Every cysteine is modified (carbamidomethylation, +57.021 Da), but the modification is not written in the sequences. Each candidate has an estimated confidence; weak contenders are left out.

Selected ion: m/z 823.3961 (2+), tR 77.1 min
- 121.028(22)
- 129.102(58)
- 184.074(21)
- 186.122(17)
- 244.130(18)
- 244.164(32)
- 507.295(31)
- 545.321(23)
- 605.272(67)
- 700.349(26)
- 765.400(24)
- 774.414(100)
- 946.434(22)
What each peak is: 244.164 [y2], 605.272 [y5], 946.434 [y8], 700.349 [b6], 129.102 [y1-H2O], 507.295 [y5-H3PO4], 545.321 [y10-H3PO4²⁺], 774.414 [prec-H3PO4²⁺], 244.130 [internal DK]
Possible sequences:
* EDVDKLVQNPPS[Phospho]PK, 90%
Modified residues: phosphorylation on S12 | Elemental formula: C68H113N18O27P | Share of listed intensity explained: 82% | Bond coverage: 3 of 13 | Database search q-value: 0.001 | From protein: WW domain-containing protein (tcer-1, Q95PX7) | Organism: Caenorhabditis elegans | Neutral mass: 1644.778 Da | Order not shown by the fragments: E1-L6, V7-N9, P10-S12, P13-K14

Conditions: Organism: Caenorhabditis elegans. The sample: material: whole animals, neuronal proteins labelled by TurboID; genotype: pan-neuronal pkc-1(A160E) gain of function; pan-neuronal TurboID; time: young adult; extract: streptavidin-enriched proteins, phosphopeptides. Proteins were proteolysed with trypsin. Data were collected with HCD fragmentation on Q Exactive HF.